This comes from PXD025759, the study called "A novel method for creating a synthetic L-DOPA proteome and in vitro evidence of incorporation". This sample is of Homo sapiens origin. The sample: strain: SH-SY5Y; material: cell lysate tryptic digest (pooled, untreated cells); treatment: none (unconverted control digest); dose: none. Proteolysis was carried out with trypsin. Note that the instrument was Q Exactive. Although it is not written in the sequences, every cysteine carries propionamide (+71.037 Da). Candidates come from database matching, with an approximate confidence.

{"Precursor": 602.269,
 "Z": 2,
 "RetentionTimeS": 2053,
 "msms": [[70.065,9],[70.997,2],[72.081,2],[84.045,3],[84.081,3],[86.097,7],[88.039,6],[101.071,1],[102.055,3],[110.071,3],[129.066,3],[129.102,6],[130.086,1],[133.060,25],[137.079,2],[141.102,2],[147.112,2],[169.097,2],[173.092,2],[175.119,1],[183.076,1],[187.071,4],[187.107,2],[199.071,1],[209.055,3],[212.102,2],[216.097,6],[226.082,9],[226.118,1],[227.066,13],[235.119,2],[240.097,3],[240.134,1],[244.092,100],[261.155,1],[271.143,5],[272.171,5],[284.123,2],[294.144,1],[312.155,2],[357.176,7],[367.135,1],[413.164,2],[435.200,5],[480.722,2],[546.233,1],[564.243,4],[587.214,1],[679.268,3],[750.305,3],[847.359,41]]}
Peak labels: 70.065 [imm(P)] | 84.045 [imm(E-H2O)] | 84.081 [imm(K-NH3)] | 86.097 [imm(L/I)] | 88.039 [a1] | 101.071 [imm(Q)] | 102.055 [imm(E)] | 129.102 [y1-H2O] | 130.086 [y1-NH3] | 141.102 [int. PA-CO] | 147.112 [y1] | 169.097 [int. PA] | 187.071 [int. AD] | 216.097 [a2] | 226.082 [b2-H2O] | 227.066 [b2-NH3] | 244.092 [b2] | 261.155 [y2] | 284.123 [int. PAD] | 357.176 [b3] | 413.164 [int. PADE] | 435.200 [y3] | 480.722 [y8++] | 546.233 [y4-H2O] | 564.243 [y4] | 587.214 [int. PADEC] | 679.268 [y5] | 750.305 [y6] | 847.359 [y7]
Top candidate: DQLPADECNK
Conf.: 99%
Modifications: only the fixed ones
Calculated mass: 1202.5238 Da
Explained intensity: 78%
Bonds covered: 8 of 9
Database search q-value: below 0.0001
Organism: Homo sapiens
Neutral mass: 1202.523 Da